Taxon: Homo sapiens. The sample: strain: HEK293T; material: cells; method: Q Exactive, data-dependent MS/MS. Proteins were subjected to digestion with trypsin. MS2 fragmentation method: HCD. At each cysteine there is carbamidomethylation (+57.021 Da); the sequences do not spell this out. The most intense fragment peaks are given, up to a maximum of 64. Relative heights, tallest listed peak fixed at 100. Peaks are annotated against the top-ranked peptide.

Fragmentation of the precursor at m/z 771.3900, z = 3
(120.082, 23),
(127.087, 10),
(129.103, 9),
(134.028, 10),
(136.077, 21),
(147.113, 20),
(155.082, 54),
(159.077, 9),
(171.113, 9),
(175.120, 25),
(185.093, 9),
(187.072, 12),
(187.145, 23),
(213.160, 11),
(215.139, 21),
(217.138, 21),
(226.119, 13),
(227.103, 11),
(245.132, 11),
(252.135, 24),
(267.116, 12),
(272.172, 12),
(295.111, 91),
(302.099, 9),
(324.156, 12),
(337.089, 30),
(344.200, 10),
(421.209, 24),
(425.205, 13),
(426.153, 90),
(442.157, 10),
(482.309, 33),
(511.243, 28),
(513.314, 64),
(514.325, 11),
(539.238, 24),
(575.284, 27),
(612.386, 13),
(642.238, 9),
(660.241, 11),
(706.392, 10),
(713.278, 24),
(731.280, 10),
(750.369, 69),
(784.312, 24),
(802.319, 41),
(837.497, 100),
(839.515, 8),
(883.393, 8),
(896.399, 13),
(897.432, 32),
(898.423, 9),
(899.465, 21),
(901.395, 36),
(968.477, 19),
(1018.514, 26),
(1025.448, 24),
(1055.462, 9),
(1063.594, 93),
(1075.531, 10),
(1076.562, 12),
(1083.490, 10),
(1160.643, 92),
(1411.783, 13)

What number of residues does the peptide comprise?
Its length is 23 residues.

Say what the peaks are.
159.077 = b2, 175.120 = y1, 252.135 = internal-PGP, 302.099 = internal-DGE, 324.156 = internal-PPE, 421.209 = internal-PPPE, 442.157 = b5-H2O, 513.314 = y4, 575.284 = internal-PGPPPE, 612.386 = y5, 642.238 = b7-H2O, 660.241 = b7, 706.392 = y13^2, 713.278 = b8-H2O, 731.280 = b8, 784.312 = b9-H2O, 802.319 = b9, 837.497 = y7, 883.393 = b10-H2O, 901.395 = b10, 1055.462 = b12, 1063.594 = y9, 1160.643 = y10, 1411.783 = y13

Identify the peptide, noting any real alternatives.
SADGEEAAAVPGPPPEPQVPQLR [secure]